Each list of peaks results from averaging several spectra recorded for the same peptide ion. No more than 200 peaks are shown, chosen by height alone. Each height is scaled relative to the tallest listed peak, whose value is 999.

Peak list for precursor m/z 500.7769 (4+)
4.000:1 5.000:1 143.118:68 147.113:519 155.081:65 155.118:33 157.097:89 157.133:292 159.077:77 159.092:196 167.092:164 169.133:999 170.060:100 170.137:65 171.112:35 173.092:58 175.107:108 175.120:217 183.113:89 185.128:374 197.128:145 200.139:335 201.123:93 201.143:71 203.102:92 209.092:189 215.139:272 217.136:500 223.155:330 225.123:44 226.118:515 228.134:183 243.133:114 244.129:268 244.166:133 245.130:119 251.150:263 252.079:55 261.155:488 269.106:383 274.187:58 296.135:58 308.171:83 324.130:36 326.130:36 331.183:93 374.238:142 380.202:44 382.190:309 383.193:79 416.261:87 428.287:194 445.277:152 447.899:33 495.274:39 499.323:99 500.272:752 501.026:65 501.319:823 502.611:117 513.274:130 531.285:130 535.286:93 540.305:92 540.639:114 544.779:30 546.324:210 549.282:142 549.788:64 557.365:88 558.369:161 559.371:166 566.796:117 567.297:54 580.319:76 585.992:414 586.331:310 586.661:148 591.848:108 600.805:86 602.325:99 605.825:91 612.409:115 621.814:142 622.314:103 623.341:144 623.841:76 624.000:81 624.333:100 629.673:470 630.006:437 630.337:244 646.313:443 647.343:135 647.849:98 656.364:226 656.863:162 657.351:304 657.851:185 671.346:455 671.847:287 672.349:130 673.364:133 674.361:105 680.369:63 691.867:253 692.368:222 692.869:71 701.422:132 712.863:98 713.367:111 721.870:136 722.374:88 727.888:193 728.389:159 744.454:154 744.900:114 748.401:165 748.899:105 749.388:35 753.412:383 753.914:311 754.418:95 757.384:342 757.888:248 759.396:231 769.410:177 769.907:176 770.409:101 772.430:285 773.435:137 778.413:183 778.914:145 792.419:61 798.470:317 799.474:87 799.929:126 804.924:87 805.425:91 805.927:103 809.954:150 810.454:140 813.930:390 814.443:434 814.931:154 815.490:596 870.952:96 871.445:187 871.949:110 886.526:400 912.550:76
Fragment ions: y1 at 147.113 | y2 at 261.155 | y3 at 374.238 | y4 at 445.277 | y5 at 546.324 | y8 at 815.490 | y9 at 912.550 | y11++ at 591.848 | y13++ at 753.412 | y13+++ at 502.611 | y14++ at 809.954 | y14+++ at 540.305 | y15+++ at 585.992 | y16+++ at 629.673 | b3 at 382.190 | b4 at 495.274 | b8++ at 544.779 | b10++ at 621.814 | b11++ at 671.346 | b11+++ at 447.899 | b12++ at 727.888 | b13++ at 778.413 | b14++ at 813.930 | y2-NH3 at 244.129 | y8-NH3 at 798.470 | y13-NH3++ at 744.900 | b13-H2O++ at 769.410 | b14-H2O++ at 804.924 | a2 at 217.136 | b3 iso1 at 383.193 | y14+++ iso1 at 540.639 | y15+++ iso1 at 586.331 | y15+++ iso2 at 586.661 | b10++ iso1 at 622.314 | y16+++ iso1 at 630.006 | y16+++ iso2 at 630.337 | b11++ iso1 at 671.847 | b11++ iso2 at 672.349 | b12++ iso1 at 728.389 | y13++ iso1 at 753.914 | y13++ iso2 at 754.418 | b13-H2O++ iso1 at 769.907 | b13-H2O++ iso2 at 770.409 | b13++ iso1 at 778.914 | y8-NH3 iso1 at 799.474 | b14-H2O++ iso1 at 805.425 | b14-H2O++ iso2 at 805.927 | y14++ iso1 at 810.454 | b14++ iso1 at 814.443 | b14++ iso2 at 814.931
Match: LMHIH[+57.0215]ENRPGVLTALNK (probable, 90%)
Modified residues: carbamidomethylation on H5; Elemental formula: C87H146N28O24S; From protein: D-3-phosphoglycerate dehydrogenase (serA, P0A9T0); Protein positions: 340-356; Order taken from the database: H5-E6, N7-R8

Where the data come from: The analysed material came from Escherichia coli. Which fragmentation method? HCD.